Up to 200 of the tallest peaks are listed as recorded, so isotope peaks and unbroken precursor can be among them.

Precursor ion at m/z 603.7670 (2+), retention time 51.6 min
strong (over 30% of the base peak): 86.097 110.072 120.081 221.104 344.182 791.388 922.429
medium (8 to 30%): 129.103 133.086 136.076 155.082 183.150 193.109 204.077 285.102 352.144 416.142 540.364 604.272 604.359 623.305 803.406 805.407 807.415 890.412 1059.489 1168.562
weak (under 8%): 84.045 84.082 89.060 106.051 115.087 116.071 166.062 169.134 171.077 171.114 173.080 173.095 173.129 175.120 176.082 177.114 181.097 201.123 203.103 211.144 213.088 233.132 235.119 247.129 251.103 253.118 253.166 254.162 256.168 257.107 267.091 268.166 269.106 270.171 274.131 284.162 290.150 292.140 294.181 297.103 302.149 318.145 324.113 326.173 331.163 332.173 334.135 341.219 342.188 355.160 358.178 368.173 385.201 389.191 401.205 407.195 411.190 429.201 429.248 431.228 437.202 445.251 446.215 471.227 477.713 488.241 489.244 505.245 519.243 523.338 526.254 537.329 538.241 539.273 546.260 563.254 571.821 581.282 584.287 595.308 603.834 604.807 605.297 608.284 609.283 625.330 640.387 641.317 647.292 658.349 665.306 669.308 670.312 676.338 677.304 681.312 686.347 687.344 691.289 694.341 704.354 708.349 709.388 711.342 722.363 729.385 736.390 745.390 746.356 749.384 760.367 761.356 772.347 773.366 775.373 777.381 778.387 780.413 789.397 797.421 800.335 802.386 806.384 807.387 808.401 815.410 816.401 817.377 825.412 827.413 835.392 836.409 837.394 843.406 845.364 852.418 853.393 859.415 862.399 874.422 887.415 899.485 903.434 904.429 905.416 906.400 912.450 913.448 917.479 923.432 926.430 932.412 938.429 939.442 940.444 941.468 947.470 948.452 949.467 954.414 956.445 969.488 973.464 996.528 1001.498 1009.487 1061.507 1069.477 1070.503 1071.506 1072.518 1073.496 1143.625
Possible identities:
1. M(+15.99)HMPRMPGFS (high, 99%)
PTMs: oxidation on M1
Chemical formula: C51H79N15O13S3
Calculated mass: 1205.5144 Da
Precursor error: +4.2 ppm
Intensity explained: 38%
Neutral mass: 1205.519 Da
Peak annotations:
- y1, 106.051
- immonium H, 110.072
- immonium F, 120.081
- b2-CH4SO, 221.104
- y2, 253.118
- a2, 257.107
- b2-H2O, 267.091
- b2, 285.102
- int PGF, 302.149
- b3-CH4SO, 352.144
- int MPR, 385.201
- y4, 407.195
- b3, 416.142
- b8 2+, 477.713
- y5, 538.241
- int PRMPG, 539.273
- b5-CH4SO, 605.297
- y6-NH3, 677.304
- int PRMPGF, 686.347
- int PRMPGF 13C, 687.344
- y6, 694.341
- a6, 772.347
- y7, 791.388
- b6, 800.335
- b8-CH4SO, 890.412
- y8-H2O, 904.429
- y8, 922.429
- y8 13C, 923.432
- b8, 954.414
- y9, 1059.489

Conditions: The material is from Homo sapiens. The sample: material: tooth enamel (archaeological remains). The spectra come from peptides that were not subjected to protease digestion. What were the spectra measured on? Q Exactive.